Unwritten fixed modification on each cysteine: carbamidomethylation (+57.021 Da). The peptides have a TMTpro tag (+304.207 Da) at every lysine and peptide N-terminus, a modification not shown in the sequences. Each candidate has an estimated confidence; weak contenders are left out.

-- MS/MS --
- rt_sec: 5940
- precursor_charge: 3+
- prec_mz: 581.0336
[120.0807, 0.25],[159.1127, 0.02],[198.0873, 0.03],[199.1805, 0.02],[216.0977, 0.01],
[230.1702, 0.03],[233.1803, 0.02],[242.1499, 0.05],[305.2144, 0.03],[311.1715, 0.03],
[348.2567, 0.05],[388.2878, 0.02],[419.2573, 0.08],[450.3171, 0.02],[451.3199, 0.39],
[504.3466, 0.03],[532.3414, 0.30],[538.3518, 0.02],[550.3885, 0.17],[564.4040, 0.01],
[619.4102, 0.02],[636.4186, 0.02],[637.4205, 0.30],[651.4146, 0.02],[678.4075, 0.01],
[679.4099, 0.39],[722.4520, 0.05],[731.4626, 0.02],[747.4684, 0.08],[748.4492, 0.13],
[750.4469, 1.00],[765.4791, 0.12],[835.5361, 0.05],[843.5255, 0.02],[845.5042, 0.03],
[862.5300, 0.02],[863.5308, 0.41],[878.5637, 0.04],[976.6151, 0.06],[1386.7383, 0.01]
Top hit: NIFAILQSVK - almost certain
Mods: only the fixed ones | Molecular formula: C69[13C]14H139N15[15N]4O20 | Error: -0.3 ppm | Intensity explained: 92% | Cleavages seen: 9 of 9 | Protein: Parafibromin (Cdc73, Q4V8C8) | Observed mass: 1740.079 Da
Assigned peaks: imm(F) at 120.0807, int QS-H2O at 198.0873, int QS at 216.0977, int LQ at 242.1499, whole tag at 305.2144, b1 at 419.2573, y1 at 451.3199, a2 at 504.3466, b2 at 532.3414, y2 at 550.3885, y3-H2O at 619.4102, y3 at 637.4205, a3 at 651.4146, b3 at 679.4099, a4 at 722.4520, y4-H2O at 747.4684, y4-NH3 at 748.4492, b4 at 750.4469, y4 at 765.4791, a5 at 835.5361, b5 at 863.5308, y5 at 878.5637, b6 at 976.6151

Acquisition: The biological material was derived from Rattus norvegicus. Experimental condition: material: hippocampus; time: aged (70 weeks old at start); tmt mix: ethanol gavage and water gavage rats; fraction: 8. Cleaved with trypsin. The mass spectrometer used for acquisition was Q Exactive HF.